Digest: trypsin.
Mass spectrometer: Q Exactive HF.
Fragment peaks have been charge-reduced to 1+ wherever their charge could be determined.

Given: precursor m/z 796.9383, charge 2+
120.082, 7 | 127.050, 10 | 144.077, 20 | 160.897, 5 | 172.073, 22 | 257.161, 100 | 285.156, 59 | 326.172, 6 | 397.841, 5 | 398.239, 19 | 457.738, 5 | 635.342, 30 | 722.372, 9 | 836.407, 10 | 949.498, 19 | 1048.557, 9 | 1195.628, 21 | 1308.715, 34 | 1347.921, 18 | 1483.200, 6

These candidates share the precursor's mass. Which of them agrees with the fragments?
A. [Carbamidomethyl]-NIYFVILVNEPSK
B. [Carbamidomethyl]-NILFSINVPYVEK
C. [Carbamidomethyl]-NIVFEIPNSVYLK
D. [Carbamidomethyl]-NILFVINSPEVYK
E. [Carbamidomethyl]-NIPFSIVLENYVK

Answer: D

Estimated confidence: strong, 85%
Interpreted peaks: 120.082 Imm-F, 144.077 a1, 172.073 b1, 257.161 a2, 285.156 b2, 326.172 int PEV, 398.239 b3, 635.342 y5, 722.372 y6, 836.407 y7, 949.498 y8, 1048.557 y9, 1195.628 y10, 1308.715 y11